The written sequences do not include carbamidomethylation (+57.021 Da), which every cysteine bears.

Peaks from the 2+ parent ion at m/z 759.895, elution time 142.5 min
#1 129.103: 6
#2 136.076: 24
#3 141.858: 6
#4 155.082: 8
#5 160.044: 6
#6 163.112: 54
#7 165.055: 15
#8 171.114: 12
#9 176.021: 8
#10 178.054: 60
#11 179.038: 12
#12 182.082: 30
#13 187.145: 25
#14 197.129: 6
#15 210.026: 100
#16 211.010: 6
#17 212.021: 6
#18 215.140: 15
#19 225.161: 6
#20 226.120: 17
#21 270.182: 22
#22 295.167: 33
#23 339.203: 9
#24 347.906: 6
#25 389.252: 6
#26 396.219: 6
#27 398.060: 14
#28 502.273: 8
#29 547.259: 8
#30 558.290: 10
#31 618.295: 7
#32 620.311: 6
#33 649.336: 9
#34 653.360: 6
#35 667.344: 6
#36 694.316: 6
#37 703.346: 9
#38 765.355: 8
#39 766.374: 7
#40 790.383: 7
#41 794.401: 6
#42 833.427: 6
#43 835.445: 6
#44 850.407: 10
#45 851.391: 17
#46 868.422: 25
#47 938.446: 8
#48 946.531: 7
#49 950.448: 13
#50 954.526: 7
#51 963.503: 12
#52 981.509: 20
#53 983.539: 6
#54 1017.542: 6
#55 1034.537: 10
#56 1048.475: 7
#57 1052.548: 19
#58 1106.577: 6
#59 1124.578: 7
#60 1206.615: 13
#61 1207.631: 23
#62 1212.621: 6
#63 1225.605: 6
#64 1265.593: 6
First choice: IGVFSYGSGLAATLY (99%)
PTMs: none
Molecular formula: C72H107N15O21
Calculated monoisotopic mass: 1517.7766 Da
Explained intensity: 29%
Cleavages seen: 9 of 14
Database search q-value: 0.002
Observed mass: 1517.775 Da
Stretches of unproven order: I1-G2, F4-Y6, G7-G9
Fragment annotation: {"imm Y": 136.08, "b2": 171.11, "y1": 182.08, "b3": 270.18, "y2": 295.17, "y3": 396.22, "b6-H2O": 649.34, "b6": 667.34, "b9-H2O": 850.41, "b9": 868.42, "b10-H2O": 963.50, "b10": 981.51, "b11-H2O": 1034.54, "b11": 1052.55, "b13-H2O": 1206.62}

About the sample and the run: The origin of the sample is Homo sapiens. Sample details: strain: Huh7.5; material: hepatoma cells; treatment: transfected with eYFP-ATZ; extract: GFP-Trap pull-down of eYFP-ATZ. The proteins underwent trypsin digestion. How were the ions fragmented? By HCD.